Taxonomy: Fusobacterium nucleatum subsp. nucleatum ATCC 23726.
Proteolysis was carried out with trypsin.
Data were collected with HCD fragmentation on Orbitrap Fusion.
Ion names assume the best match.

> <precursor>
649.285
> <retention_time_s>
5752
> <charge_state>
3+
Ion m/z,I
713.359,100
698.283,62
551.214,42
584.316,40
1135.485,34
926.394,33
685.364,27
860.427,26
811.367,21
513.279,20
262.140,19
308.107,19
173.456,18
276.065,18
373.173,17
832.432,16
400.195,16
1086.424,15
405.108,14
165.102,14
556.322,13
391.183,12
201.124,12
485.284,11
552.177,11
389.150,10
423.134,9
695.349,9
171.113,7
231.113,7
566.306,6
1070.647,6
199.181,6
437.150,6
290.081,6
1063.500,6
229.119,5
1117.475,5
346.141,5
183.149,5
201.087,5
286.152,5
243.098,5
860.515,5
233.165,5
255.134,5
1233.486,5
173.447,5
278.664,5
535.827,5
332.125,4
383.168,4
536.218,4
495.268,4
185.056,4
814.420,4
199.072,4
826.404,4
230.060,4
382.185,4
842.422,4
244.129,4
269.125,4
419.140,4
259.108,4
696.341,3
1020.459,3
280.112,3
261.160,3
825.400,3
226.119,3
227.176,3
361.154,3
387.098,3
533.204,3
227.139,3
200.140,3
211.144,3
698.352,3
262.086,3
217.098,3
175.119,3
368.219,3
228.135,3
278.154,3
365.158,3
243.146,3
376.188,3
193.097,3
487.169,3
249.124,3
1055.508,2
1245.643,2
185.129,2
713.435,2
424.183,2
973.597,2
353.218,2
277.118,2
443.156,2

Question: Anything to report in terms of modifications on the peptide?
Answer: Yes. The peptide carries the following: carbamidomethylation on C8 and carbamidomethylation on C12.

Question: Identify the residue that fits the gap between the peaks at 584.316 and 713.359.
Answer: The step is 129.043; glutamate (E) has residue mass 129.043 and matches it.

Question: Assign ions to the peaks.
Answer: 185.129 (int LA); 200.140 (int NL-CO); 201.087 (int AE); 201.124 (int DI-CO); 228.135 (int NL); 229.119 (int DI); 233.165 (int IF-CO); 244.129 (y2-H2O); 249.124 (int EF-CO); 259.108 (int EF-H2O); 261.160 (int IF); 262.086 (int C[+57.0215]E-CO); 262.140 (y2); 269.125 (b2-NH3); 276.065 (int C[+57.0215]D); 277.118 (int EF); 280.112 (int FC[+57.0215]-CO); 286.152 (b2); 290.081 (int C[+57.0215]E); 308.107 (int FC[+57.0215]); 373.173 (y3-H2O); 376.188 (int DIF); 382.185 (b3-H2O); 383.168 (b3-NH3); 387.098 (int C[+57.0215]ED-H2O); 389.150 (int C[+57.0215]DI); 391.183 (y3); 400.195 (b3); 405.108 (int C[+57.0215]ED); 419.140 (int EFC[+57.0215]-H2O); 423.134 (int FC[+57.0215]D); 437.150 (int EFC[+57.0215]); 485.284 (a4); 495.268 (b4-H2O); 513.279 (b4); 533.204 (y4-H2O); 536.218 (int FC[+57.0215]DI); 551.214 (y4); 552.177 (int EFC[+57.0215]D); 556.322 (a5); 566.306 (b5-H2O); 584.316 (b5); 685.364 (a6); 695.349 (b6-H2O); 698.283 (y5); 713.359 (b6); 811.367 (y6); 832.432 (a7); 842.422 (b7-H2O); 860.427 (b7); 926.394 (y7); 1020.459 (b8); 1086.424 (y8); 1117.475 (b9-H2O); 1135.485 (b9); 1233.486 (y9)

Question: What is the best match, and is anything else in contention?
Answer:
* ERNLAEFC[+57.0215]DIFC[+57.0215]EDK 0.99

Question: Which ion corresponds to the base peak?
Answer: m/z 713.359 is assigned as b6, that is, the first 6 residues (ERNLAE), charge 1+.

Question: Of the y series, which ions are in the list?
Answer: y2, y3, y4, y5, y6, y7, y8 and y9.